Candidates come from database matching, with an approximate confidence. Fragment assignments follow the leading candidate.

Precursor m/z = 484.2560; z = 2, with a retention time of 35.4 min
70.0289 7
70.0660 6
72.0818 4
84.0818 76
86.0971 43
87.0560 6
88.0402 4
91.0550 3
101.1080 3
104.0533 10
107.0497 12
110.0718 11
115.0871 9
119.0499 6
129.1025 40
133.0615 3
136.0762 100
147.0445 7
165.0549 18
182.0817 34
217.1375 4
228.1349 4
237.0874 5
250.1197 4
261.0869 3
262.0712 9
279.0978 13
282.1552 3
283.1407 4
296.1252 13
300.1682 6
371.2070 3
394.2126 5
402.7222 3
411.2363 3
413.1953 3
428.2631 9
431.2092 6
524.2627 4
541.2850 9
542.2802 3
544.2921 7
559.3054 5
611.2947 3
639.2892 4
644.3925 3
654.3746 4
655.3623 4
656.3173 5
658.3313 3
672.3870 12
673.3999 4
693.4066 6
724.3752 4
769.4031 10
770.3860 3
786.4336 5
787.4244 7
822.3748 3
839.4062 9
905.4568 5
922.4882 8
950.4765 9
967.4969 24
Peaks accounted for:
182.0817 → y_1 +Y
296.1252 → y_2 +N
839.4062 → y_7
300.1682 → b_3 +KGN
428.2631 → b_4 +K
559.3054 → b_5 +M
672.3870 → b_6 +L
786.4336 → b_7 +N
279.0978 → y_2-NH3
822.3748 → y_7-NH3
282.1552 → b_3-H2O
283.1407 → b_3-NH3
411.2363 → b_4-NH3
542.2802 → b_5-NH3
654.3746 → b_6-H2O
655.3623 → b_6-NH3
769.4031 → b_7-NH3
101.1080 → a_1
644.3925 → a_6
228.1349 → internal LN
431.2092 → internal GNKM
84.0818 → Imm-K-NH3
86.0971 → Imm-L/I
87.0560 → Imm-N
104.0533 → Imm-M
136.0762 → Imm-Y
Likeliest peptide: KGNKMLNY
Assignment confidence: 99%
Close rivals: nothing close
Mods: none
Share of listed intensity explained: 59%
Cleavages seen: 6 of 7
Species: Homo sapiens
Measured neutral mass: 966.497 Da

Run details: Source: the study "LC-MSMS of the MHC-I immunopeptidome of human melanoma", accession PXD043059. Sampled organism(s): Homo sapiens. Recorded for this sample: extract: MHC class I immunoprecipitated peptides. No protease digestion was performed before the peptides were measured. Spectra were acquired on orbitrap.